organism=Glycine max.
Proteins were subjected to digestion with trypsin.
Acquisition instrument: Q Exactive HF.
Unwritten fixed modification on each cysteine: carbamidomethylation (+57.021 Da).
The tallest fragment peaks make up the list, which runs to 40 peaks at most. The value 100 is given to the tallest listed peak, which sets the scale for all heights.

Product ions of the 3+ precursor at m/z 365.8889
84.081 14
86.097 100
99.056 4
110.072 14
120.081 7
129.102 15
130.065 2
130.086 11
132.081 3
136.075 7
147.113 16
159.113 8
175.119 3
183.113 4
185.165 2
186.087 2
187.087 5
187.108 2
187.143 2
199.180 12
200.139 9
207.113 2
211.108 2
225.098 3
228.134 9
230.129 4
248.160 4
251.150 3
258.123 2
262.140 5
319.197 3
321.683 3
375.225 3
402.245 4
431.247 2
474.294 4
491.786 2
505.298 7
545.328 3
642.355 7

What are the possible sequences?
LLNLHSVATK
Confidence in the match: 0.95
Runners-up: none

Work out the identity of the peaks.
147.113 y1 | 248.160 y2 | 319.197 y3 | 505.298 y5 | 642.355 y6 | 321.683 y6^2 | 491.786 y9^2 | 129.102 y1-H2O | 130.086 y1-NH3 | 199.180 a2 | 159.113 int(SV-CO) | 187.108 int(SV) | 200.139 int(LN-CO) | 225.098 int(HS) | 228.134 int(LN) | 251.150 int(LH) | 84.081 immonium K-NH3 | 86.097 immonium L/I | 110.072 immonium H

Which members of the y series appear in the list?
y1, y2, y3, y5, y6 and y9.